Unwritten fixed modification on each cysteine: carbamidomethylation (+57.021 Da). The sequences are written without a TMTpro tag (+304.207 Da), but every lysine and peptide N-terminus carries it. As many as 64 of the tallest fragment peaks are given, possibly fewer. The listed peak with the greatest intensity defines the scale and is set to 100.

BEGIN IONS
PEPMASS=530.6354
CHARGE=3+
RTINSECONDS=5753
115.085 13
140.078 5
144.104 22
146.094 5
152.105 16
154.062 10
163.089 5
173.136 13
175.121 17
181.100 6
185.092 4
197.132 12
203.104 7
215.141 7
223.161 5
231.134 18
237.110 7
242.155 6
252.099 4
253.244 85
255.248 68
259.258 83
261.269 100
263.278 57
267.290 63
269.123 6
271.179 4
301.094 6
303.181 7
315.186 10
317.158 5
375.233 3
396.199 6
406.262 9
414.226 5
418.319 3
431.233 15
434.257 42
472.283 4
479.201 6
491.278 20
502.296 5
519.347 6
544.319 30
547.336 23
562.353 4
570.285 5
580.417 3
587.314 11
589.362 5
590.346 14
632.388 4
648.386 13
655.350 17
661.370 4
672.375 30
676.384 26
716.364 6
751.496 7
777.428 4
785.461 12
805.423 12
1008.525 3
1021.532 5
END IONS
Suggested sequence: ELEELQLQQR
Probability correct: 0.90
Cleavages seen: 9 of 9; Organism: Cricetulus griseus; Measured neutral mass: 1588.884 Da; Order not fixed by the main ion series: none
Annotated peaks: 175.12 (y1+), 303.18 (y2+), 406.26 (a1+), 431.23 (y3+), 434.26 (b1+), 519.35 (a2+), 544.32 (y4+), 547.34 (b2+), 648.39 (a3+), 655.35 (y5-NH3+), 672.38 (y5+), 676.38 (b3+), 777.43 (a4+), 785.46 (y6+), 805.42 (b4+)

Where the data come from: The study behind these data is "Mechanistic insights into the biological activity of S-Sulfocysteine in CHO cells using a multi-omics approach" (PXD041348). Sample species: Cricetulus griseus. Sample details: run type: fraction series; strain: CHO-K1 GS; material: cells; extract: tryptic peptides, high pH reversed-phase fraction; fraction: fraction 1. The protease here was trypsin. MS instrument: timsTOF Pro.